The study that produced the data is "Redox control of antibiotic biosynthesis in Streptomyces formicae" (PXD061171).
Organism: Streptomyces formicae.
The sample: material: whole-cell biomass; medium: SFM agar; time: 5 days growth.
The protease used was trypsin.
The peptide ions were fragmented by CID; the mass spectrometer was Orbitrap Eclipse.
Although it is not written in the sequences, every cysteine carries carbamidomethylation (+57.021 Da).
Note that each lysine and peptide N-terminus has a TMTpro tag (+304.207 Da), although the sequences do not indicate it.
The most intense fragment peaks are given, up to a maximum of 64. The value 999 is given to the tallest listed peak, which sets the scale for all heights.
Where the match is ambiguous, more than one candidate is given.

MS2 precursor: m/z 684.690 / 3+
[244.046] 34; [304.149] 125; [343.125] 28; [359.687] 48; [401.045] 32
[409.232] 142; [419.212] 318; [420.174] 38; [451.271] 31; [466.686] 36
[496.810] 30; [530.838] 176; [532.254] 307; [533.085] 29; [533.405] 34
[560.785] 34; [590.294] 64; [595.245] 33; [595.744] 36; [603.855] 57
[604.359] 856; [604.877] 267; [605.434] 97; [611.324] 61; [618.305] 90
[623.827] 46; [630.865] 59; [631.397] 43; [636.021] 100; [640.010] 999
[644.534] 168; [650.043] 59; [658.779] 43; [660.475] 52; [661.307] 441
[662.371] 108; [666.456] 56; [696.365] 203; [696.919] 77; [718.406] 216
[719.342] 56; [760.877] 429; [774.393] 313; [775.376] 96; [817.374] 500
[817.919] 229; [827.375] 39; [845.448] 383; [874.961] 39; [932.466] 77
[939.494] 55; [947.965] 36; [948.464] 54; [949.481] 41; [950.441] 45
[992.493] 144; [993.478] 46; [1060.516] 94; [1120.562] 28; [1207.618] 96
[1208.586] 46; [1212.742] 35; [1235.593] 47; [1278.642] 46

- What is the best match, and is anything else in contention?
  ENGLVDQFALELDER 99%

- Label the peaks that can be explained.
  304.149  y2
532.254  y4
560.785  y9^2
618.305  y10^2
661.307  y5
718.406  b4
774.393  y6
845.448  y7
932.466  b6
992.493  y8
1060.516  b7
1120.562  y9
1207.618  b8
1235.593  y10
1278.642  b9